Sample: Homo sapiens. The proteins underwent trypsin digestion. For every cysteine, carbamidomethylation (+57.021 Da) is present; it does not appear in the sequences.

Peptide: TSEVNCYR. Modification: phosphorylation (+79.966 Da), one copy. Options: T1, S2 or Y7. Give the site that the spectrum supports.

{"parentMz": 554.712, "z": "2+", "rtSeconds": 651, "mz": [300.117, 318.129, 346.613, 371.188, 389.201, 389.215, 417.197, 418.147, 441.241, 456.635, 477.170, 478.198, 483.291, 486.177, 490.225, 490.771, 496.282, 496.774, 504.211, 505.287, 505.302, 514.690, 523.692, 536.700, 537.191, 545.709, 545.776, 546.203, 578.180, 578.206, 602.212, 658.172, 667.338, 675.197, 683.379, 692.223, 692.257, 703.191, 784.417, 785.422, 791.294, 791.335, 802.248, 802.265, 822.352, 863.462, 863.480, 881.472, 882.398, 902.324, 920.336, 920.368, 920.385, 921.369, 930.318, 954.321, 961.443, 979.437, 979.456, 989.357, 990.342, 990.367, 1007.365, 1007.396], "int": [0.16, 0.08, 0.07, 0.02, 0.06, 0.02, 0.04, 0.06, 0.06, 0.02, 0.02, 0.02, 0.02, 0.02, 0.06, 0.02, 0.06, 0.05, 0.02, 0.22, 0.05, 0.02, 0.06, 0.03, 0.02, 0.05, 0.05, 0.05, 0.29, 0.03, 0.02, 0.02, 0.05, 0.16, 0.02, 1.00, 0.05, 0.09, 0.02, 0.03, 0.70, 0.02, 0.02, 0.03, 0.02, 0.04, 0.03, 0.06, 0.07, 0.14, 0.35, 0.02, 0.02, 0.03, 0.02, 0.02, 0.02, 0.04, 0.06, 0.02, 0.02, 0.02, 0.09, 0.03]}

The peptide is TSEVNCY[Phospho]R; the site is Y7. When tested against y(4)+ at 692.223, y(5)+ at 791.294 and y(6)+ at 920.336, the placement at Y7 holds and the placement at S2 does not. Putting the modification on Y7 matches y(4)+ at 692.223, y(5)+ at 791.294 and y(6)+ at 920.336; putting it on T1 does not.

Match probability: 0.99
Peak annotations:
* 692.223 = y(4)+
* 791.294 = y(5)+
* 920.336 = y(6)+
* 578.180 = y(3)+
* 300.117 = b(3)-H2O+
* 675.197 = y(4)-NH3+
* 902.324 = y(6)-H2O+
* 1007.365 = y(7)+
* 318.129 = b(3)+
* 346.613 = y(4)++
* 418.147 = y(2)+
* 389.201 = a(4)+
* 546.203 = precursor-NH3++
* 545.709 = precursor-H2O++
* 417.197 = b(4)+
* 990.342 = y(7)-NH3+
* 990.367 = y(7)-H2O+ M+1
* 989.357 = y(7)-H2O+